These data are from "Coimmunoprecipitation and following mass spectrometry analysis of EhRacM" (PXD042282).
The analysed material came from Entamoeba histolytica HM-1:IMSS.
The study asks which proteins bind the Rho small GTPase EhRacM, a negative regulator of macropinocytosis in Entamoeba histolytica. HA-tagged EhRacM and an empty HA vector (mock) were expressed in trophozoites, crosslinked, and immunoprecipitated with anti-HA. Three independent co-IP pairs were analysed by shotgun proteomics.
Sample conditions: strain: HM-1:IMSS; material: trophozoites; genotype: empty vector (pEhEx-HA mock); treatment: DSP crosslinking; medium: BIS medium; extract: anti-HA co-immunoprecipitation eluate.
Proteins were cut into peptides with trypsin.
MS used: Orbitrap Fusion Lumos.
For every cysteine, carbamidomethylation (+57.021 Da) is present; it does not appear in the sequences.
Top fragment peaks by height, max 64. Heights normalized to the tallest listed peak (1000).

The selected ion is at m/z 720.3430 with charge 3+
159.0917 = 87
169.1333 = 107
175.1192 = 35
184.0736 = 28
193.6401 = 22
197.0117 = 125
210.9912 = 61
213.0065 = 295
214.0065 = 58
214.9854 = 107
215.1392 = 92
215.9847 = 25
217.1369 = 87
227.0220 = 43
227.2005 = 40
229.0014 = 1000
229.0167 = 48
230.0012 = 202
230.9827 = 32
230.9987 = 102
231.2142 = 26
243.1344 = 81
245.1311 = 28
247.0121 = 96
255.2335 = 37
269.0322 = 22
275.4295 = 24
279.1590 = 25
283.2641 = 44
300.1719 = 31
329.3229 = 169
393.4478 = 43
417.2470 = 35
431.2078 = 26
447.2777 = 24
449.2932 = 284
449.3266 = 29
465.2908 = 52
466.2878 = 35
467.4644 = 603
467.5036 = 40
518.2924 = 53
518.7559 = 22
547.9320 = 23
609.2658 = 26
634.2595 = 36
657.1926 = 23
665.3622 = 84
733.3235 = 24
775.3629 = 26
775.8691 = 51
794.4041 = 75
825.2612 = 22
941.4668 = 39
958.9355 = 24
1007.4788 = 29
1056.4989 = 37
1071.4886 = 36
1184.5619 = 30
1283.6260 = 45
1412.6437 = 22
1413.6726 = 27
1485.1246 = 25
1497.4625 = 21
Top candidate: LEGYFHEVQDFEFTIER
How sure: 0.90
PTMs: none
Formula: C100H139N23O31
Monoisotopic mass: 2158.0007 Da
Explained intensity: 13%
Cleavages seen: 11 of 16
Organism: Entamoeba histolytica
Measured neutral mass: 2158.007 Da
Assignments:
215.1392 a2
665.3622 y5
243.1344 b2
794.4041 y6
518.2924 y4
1283.6260 y10
941.4668 y7
1056.4989 y8
175.1192 y1
417.2470 y3
1184.5619 y9
775.3629 y12++
958.9355 y15++